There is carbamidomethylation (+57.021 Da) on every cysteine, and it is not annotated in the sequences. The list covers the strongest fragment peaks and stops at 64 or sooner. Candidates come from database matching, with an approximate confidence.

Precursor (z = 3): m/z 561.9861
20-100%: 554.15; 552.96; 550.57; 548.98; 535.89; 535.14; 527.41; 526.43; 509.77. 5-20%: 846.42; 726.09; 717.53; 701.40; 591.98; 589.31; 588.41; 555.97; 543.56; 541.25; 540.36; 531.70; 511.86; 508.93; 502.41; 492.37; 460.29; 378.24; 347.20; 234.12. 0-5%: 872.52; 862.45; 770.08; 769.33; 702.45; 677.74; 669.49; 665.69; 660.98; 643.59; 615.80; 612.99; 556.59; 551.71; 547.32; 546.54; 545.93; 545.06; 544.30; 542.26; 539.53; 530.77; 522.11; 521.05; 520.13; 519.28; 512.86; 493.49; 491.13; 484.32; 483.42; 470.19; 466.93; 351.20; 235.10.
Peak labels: {"y11²⁺": 550.57, "b11²⁺": 548.98, "b14²⁺": 726.09, "y5": 588.41, "b10²⁺": 492.37, "precursor-H2O³⁺": 555.97, "y2": 234.12, "y4": 460.29, "y6": 701.40, "y5+i": 589.31, "y3": 347.20, "y8": 872.52, "y6+i": 702.45, "b4": 470.19}
Putative peptide: KVLENNGGGNIQIISK, probability 0.99
Modifications: none; Calculated mass: 1682.9315 Da; Explained intensity: 25%; Bonds covered: 8 of 15; Observed mass: 1682.936 Da

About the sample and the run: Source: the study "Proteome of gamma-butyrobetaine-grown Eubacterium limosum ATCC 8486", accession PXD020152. Source organism: Eubacterium limosum. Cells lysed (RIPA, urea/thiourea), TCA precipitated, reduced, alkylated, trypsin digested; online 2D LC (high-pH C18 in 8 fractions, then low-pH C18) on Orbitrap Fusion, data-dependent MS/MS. The sample: strain: ATCC 8486; genome: CP019962.1; material: cells; treatment: gamma-butyrobetaine as growth substrate; dose: 50 mM; medium: defined anaerobic low salt medium. The peptides come from proteins digested with trypsin. Measured on Orbitrap Fusion. Fragment masses are of low resolution, good to about 0.5 m/z.